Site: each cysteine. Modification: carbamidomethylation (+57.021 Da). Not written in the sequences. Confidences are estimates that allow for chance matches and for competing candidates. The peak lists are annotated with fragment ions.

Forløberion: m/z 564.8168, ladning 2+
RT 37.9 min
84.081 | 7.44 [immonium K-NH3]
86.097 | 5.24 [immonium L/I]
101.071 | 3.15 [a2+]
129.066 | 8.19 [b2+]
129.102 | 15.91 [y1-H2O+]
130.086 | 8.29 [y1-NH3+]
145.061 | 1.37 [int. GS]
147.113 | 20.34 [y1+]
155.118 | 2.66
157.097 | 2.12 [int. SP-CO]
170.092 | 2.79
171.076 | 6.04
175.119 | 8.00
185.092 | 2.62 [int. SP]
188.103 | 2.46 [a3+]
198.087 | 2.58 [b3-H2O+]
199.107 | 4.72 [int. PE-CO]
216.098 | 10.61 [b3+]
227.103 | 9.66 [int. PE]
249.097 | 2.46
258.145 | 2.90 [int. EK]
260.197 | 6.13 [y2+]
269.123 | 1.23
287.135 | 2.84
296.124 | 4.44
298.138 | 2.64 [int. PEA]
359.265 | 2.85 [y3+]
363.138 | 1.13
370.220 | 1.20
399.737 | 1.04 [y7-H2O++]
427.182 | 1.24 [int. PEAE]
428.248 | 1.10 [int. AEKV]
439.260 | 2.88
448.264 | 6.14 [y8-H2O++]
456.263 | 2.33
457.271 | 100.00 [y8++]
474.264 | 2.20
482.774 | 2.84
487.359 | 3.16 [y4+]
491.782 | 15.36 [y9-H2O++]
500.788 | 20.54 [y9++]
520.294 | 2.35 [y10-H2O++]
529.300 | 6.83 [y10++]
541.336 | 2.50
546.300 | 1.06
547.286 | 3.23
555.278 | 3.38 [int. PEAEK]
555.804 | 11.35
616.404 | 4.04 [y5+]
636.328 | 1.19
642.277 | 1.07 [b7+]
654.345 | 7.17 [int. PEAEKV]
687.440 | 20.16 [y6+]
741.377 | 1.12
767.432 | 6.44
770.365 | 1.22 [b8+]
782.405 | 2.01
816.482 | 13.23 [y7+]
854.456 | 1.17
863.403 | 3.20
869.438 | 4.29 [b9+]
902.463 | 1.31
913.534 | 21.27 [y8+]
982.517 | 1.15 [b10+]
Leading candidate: AGSPEAEKVIK
Confidence: secure
Could also be: none found
Modifications: none
Formula: C49H85N13O17
Theoretical neutral mass: 1127.6186 Da
Intensity explained: 82%
Bonds covered: 10 of 10
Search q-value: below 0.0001
Protein's organism: Pseudomonas aeruginosa
Measured neutral mass: 1127.619 Da

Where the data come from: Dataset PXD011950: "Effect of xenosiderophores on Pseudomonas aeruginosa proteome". Sampled organism(s): Pseudomonas aeruginosa PAO1. Experimental condition: strain: PAO1; material: cell lysate; medium: iron-starvation medium. Proteolysis: trypsin. MS/MS acquired on Q Exactive.